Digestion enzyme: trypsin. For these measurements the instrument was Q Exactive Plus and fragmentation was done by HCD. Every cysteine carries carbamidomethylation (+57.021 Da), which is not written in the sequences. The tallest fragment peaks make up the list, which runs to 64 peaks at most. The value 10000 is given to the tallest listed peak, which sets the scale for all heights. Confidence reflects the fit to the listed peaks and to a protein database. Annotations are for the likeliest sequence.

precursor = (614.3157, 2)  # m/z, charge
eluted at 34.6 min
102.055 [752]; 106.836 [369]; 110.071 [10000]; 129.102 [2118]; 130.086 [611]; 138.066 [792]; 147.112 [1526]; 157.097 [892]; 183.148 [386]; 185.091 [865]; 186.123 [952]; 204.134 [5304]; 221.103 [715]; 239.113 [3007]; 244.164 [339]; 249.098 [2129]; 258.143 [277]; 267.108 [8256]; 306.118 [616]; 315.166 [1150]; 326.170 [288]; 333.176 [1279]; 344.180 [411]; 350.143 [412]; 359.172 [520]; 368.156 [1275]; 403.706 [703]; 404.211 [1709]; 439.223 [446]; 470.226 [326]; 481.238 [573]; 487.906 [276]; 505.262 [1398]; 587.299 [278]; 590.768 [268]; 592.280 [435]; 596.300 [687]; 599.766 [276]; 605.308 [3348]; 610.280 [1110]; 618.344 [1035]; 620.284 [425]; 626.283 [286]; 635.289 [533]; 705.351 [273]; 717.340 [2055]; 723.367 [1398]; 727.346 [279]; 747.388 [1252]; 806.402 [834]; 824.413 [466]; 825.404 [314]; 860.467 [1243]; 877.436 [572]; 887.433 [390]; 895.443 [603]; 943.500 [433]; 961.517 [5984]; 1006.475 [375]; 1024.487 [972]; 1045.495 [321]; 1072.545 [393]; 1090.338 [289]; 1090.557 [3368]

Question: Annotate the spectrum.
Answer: 147.112 is y1 +K | 204.134 is y2 +G | 333.176 is y3 +E | 404.211 is y4 +A | 505.262 is y5 +T | 618.344 is y6 +L | 747.388 is y7 +E | 860.467 is y8 +I | 961.517 is y9 +T | 1090.557 is y10 +E | 267.108 is b2 +HE | 368.156 is b3 +T | 481.238 is b4 +I | 610.280 is b5 +E | 723.367 is b6 +L | 824.413 is b7 +T | 895.443 is b8 +A | 1024.487 is b9 +E | 129.102 is y1-H2O | 130.086 is y1-NH3 | 186.123 is y2-H2O | 315.166 is y3-H2O | 943.500 is y9-H2O | 1072.545 is y10-H2O | 249.098 is b2-H2O | 350.143 is b3-H2O | 705.351 is b6-H2O | 806.402 is b7-H2O | 403.706 is b7-H2O^2 | 877.436 is b8-H2O | 439.223 is b8-H2O^2 | 1006.475 is b9-H2O | 239.113 is a2 | 605.308 is parent-H2O^2 | 326.170 is internal-ETI-H2O | 344.180 is internal-ETI | 102.055 is imm. E | 110.071 is imm. H

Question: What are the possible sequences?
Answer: HETIELTAEGK
Assignment confidence: very high

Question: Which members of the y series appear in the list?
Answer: y1, y2, y3, y4, y5, y6, y7, y8, y9 and y10.

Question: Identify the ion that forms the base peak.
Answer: The ion at m/z 110.071 is imm. H, corresponding to the immonium ion of histidine.

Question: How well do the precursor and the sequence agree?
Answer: Calculated m/z 614.3144 implies an error of +2.1 ppm.

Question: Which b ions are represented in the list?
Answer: b2, b3, b4, b5, b6, b7, b8 and b9.